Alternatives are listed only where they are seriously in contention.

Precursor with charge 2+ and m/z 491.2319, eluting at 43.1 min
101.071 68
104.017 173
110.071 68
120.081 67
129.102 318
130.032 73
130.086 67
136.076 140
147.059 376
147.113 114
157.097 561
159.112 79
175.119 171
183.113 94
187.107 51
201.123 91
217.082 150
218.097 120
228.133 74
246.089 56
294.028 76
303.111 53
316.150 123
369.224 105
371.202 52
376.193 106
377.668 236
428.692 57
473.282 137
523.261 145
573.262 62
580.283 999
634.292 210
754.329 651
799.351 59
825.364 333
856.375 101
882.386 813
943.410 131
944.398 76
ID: VGAC(pam)GFNSR
Assignment confidence: fairly high
Calculated monoisotopic mass: 980.4498 Da
Precursor error: -0.6 ppm
Share of listed intensity explained: 63%
Bond coverage: 7 of 8
Protein match: Long-chain fatty acid transport protein 4 (Slc27a4, Q91VE0)
Location: 400-408
Protein's organism: Mus musculus
Measured neutral mass: 980.449 Da
Order not shown by the fragments: N7-S8
Fragment annotation: 120.081 (immonium F); 129.102 (a2); 157.097 (b2); 175.119 (y1); 218.097 (int AC(pam)-CO); 228.133 (b3); 246.089 (int AC(pam)); 303.111 (int GAC(pam)); 376.193 (y3); 377.668 (y6++); 523.261 (y4); 580.283 (y5); 754.329 (y6); 825.364 (y7); 882.386 (y8)

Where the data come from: Biological source: Mus musculus. The proteins underwent trypsin digestion.